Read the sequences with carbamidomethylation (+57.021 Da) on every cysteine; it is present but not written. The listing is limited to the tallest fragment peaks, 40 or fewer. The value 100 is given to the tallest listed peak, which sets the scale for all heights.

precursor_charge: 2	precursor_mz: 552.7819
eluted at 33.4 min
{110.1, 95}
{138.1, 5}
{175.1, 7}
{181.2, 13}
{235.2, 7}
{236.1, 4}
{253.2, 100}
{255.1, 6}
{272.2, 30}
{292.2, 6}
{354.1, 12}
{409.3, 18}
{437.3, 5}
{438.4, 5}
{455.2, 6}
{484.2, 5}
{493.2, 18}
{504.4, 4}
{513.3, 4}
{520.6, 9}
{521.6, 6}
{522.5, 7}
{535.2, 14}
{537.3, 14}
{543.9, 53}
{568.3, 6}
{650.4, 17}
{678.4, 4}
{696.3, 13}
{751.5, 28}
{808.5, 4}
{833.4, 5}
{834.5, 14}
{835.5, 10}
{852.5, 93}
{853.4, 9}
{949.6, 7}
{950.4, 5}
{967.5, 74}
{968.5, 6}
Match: HDTTLQHPR (very strong)
Mods: none | Chemical formula: C46H73N17O15 | Calculated mass: 1103.5472 Da | Precursor mass error: +1.8 ppm | Matched intensity: 72% | Bonds covered: 8 of 8 | Observed mass: 1103.549 Da | Order not fixed by the main ion series: none
Peak annotations: 175.1 -> y1; 235.2 -> b2-H2O; 253.2 -> b2; 255.1 -> y2-NH3; 272.2 -> y2; 354.1 -> b3; 409.3 -> y3; 437.3 -> b4-H2O; 455.2 -> b4; 484.2 -> y8 2+; 537.3 -> y4; 543.9 -> parent-H2O 2+; 568.3 -> b5; 650.4 -> y5; 678.4 -> b6-H2O; 696.3 -> b6; 751.5 -> y6; 833.4 -> b7; 834.5 -> y7-H2O; 852.5 -> y7; 853.4 -> y7 13C; 949.6 -> y8-H2O; 967.5 -> y8; 968.5 -> y8 13C

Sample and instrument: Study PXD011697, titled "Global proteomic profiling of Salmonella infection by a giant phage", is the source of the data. The biological source of the sample is Salmonella phage SPN3US. Digestion was done with trypsin. Data acquired on Orbitrap Fusion Lumos. Fragment tolerance: 0.5 m/z.